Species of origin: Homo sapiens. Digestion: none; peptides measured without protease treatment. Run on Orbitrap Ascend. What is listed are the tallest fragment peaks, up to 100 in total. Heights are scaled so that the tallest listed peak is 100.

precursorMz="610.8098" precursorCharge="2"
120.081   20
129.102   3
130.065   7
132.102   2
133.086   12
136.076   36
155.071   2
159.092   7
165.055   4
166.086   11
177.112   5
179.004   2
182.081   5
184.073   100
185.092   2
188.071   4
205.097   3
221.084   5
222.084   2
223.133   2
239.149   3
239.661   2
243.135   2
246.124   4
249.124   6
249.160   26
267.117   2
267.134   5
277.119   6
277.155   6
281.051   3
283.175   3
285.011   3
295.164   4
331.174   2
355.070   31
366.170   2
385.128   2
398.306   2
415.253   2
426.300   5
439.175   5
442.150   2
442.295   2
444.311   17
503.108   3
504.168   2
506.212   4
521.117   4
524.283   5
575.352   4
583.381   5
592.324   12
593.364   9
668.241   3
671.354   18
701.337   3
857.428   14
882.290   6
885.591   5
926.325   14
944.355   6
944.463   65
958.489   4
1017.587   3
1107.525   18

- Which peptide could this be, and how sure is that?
  IYSWFTRTF
Match confidence: 99%
Competing matches: none in contention

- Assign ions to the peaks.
  - immonium F, 120.081
- immonium Y, 136.076
- immonium W, 159.092
- y1, 166.086
- y2-H2O, 249.124
- a2, 249.160
- y2, 267.134
- b2, 277.155
- y4, 524.283
- y5, 671.354
- y6, 857.428
- y7, 944.463
- y8, 1107.525

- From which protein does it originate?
  Forkhead box protein P2 (FOXP2, O15409), residues 530 to 538.

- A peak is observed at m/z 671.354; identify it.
  What appears at m/z 671.354 is y5, namely the last 5 residues (FTRTF), charge 1+.

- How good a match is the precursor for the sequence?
  Since the calculated m/z is 610.8086, the error works out to +2.0 ppm.

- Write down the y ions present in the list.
  y1, y2, y4, y5, y6, y7 and y8.